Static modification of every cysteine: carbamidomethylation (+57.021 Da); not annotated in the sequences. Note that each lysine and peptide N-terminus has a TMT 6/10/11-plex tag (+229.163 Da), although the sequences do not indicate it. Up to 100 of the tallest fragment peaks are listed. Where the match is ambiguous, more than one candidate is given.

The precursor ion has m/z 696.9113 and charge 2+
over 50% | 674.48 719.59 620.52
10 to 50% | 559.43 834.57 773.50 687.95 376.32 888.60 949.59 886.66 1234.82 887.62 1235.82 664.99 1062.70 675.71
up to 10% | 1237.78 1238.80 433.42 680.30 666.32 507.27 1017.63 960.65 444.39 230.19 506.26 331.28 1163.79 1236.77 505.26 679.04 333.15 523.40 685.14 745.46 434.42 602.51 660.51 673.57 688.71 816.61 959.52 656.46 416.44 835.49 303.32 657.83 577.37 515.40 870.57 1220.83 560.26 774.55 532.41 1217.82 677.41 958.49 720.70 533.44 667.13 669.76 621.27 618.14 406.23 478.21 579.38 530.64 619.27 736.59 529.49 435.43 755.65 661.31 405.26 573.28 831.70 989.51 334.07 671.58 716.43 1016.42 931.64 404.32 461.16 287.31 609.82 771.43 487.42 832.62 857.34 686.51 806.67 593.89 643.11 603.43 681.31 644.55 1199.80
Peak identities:
- b4, 674.48
- y4, 719.59
- y3, 620.52
- b3, 559.43
- y5, 834.57
- b5, 773.50
- precursor-H2O(2+), 687.95
- y1, 376.32
- y6, 949.59
- y7, 1062.70
- b7, 1017.63
- b2, 444.39
- b1, 331.28
- y2, 523.40
- y3-H2O, 602.51
- y5-H2O, 816.61
- b4-H2O, 656.46
- a2, 416.44
- y5 isotope, 835.49
- a1, 303.32
- b6, 870.57
- b3 isotope, 560.26
- b5 isotope, 774.55
- y4 isotope, 720.70
Shortlist:
* TIDDVPFK	very strong
Mass error: +1.0 ppm
Share of listed intensity explained: 61%
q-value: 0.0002
Organism: Homo sapiens
Residues the ladder does not order: none

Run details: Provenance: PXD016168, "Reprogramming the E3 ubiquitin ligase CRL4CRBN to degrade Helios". Derived from Homo sapiens. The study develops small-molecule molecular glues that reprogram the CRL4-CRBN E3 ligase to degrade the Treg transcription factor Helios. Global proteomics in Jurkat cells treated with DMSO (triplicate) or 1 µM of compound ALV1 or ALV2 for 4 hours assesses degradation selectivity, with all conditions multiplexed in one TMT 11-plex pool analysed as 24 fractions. Experimental condition: run type: fraction series; strain: Jurkat; material: cells; health: T-cell acute lymphoblastic leukemia cell line; time: 4 hours; tmt channels: vehicle (DMSO) x3, ALV1 1 µM, ALV2 1 µM; fraction: 20. The sample was digested using trypsin. Instrument used: Orbitrap Fusion Lumos. Fragmentation used: CID. Fragment masses are of low resolution, good to about 0.5 m/z.